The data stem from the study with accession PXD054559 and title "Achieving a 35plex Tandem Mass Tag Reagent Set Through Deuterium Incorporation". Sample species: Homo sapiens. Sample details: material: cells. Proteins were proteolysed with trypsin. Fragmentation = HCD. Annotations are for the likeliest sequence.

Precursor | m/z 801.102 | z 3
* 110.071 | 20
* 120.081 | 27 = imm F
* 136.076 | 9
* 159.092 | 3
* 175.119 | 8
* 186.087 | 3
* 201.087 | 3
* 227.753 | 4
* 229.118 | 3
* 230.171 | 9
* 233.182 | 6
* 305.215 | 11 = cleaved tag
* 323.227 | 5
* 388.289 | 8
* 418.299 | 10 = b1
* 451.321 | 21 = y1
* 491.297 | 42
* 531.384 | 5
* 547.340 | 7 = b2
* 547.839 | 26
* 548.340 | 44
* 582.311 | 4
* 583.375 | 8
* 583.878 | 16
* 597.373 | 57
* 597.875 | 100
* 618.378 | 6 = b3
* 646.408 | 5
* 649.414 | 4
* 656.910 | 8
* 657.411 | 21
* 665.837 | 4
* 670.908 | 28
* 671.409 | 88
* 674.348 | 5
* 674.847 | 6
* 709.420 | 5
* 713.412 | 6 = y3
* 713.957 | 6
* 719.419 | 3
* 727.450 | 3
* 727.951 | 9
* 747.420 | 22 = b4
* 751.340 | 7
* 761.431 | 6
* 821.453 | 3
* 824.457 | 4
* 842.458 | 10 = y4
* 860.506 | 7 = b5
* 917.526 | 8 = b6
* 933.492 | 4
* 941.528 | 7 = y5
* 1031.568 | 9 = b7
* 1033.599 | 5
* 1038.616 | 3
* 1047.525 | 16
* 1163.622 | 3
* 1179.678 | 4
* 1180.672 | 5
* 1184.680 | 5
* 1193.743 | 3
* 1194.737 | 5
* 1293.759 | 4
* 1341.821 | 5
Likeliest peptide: [TMTpro]-LEAELGNMQGLVEDFK[TMTpro] [near certain, 99%]
Chemical formula: C94[13C]14H175N21[15N]4O33S; Theoretical neutral mass: 2400.2856 Da; Share of listed intensity explained: 19%; Backbone bonds with an ion: 11 of 15; From protein: Keratin, type II cytoskeletal 8 (KRT8, P05787)